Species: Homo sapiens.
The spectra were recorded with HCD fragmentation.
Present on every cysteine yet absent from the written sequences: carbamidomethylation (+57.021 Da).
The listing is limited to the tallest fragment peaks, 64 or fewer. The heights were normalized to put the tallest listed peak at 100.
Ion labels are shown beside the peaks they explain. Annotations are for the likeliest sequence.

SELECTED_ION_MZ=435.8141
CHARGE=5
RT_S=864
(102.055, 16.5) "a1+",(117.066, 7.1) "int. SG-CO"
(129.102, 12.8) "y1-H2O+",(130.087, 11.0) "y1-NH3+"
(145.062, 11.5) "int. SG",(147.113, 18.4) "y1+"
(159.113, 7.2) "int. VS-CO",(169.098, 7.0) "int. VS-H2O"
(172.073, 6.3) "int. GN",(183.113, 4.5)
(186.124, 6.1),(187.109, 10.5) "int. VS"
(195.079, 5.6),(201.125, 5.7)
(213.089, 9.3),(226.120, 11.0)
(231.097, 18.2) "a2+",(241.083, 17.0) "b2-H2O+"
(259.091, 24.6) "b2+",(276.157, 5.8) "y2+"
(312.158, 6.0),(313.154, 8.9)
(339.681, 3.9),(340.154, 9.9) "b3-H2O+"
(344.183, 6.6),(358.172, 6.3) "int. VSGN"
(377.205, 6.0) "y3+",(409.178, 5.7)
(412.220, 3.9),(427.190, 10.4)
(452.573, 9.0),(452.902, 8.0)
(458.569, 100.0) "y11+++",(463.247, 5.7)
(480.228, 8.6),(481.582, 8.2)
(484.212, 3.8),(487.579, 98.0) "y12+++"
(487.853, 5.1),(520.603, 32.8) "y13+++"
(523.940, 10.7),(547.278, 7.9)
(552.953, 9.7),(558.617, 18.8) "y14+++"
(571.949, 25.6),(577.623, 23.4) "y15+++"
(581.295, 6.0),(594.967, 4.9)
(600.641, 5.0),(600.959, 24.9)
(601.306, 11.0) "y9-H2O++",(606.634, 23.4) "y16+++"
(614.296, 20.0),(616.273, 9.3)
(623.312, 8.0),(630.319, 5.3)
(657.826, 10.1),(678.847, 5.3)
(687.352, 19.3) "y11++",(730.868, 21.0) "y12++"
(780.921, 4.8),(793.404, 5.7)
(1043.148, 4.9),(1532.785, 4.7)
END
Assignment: EEVSGNVSPGTRREYHTEK - secure
Modifications: none | Molecular formula: C90H143N29O34 | Precursor mass error: -0.5 ppm | Explained intensity: 64% | Protein match: Fibrinogen alpha chain (FGA, P02671) | Organism: Homo sapiens | Residues whose order the peaks leave open: P9-H16